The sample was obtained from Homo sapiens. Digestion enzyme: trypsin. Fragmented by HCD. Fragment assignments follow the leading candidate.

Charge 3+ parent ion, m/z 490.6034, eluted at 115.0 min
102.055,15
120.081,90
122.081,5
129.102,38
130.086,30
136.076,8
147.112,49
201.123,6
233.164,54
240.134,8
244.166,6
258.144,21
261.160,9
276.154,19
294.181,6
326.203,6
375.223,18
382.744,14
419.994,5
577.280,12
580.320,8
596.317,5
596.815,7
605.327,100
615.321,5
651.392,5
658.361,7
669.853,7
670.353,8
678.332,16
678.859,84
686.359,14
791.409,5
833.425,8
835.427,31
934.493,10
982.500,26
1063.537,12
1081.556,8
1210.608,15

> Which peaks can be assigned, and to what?
immonium E 102.055
immonium F 120.081
y1-H2O 129.102
y1-NH3 130.086
immonium Y 136.076
y1 147.112
a2 233.164
y2-H2O 258.144
b2 261.160
y2 276.154
y3 375.223
y5 577.280
b4 580.320
y10-H2O++ 596.317
y10-NH3++ 596.815
y10++ 605.327
y11-H2O++ 669.853
y11-NH3++ 670.353
y6 678.332
y11++ 678.859
y7 791.409

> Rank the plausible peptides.
LFYRVLTSDVEK (prob. 0.99)

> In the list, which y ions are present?
y1, y2, y3, y5, y6, y7, y10 and y11.

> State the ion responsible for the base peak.
The ion y10++ accounts for m/z 605.327: the last 10 residues (YRVLTSDVEK), charge 2+.

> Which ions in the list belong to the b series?
b2 and b4.

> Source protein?
NADP-dependent malic enzyme, mitochondrial (ME3, Q16798), residues 120 to 131.